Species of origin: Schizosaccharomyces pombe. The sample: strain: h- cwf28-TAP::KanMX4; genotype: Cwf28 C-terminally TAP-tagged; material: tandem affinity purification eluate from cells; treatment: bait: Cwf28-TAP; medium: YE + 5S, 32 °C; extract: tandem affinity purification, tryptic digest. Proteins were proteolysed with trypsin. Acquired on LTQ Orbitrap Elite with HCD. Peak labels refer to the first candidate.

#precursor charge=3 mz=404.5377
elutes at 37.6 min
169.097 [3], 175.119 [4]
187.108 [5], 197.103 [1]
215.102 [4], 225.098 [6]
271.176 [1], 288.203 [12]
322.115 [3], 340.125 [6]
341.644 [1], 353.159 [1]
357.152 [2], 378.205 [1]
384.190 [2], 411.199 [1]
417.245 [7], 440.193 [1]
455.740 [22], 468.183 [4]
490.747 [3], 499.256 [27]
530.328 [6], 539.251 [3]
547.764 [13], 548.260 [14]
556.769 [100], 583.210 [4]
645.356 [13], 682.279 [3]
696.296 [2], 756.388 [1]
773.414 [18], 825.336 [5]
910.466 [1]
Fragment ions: {"175.119": "y1", "288.203": "y2", "417.245": "y3", "530.328": "y4", "645.356": "y5", "773.414": "y6", "910.466": "y7", "455.740": "y7++", "499.256": "y8++", "556.769": "y9++", "215.102": "b2", "682.279": "b6", "341.644": "b6++", "271.176": "y2-NH3", "756.388": "y6-NH3", "378.205": "y6-H2O++", "490.747": "y8-NH3++", "547.764": "y9-H2O++", "548.260": "y9-NH3++", "187.108": "a2", "197.103": "int SH-CO", "225.098": "int SH", "322.115": "int DSH-H2O", "340.125": "int DSH", "353.159": "int SHQ", "468.183": "int DSHQ"}
Best match: VDSHQDLELR
ID confidence: almost certain, 99%
Elemental formula: C50H82N16O19 | Theoretical neutral mass: 1210.5942 Da | Error: -2.4 ppm | Backbone bonds with an ion: 9 of 9 | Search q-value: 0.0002 | From protein: Pre-mRNA-splicing factor spp42 (spp42, O14187) | Position in protein: 700-709 | Organism: Schizosaccharomyces pombe | Neutral mass: 1210.591 Da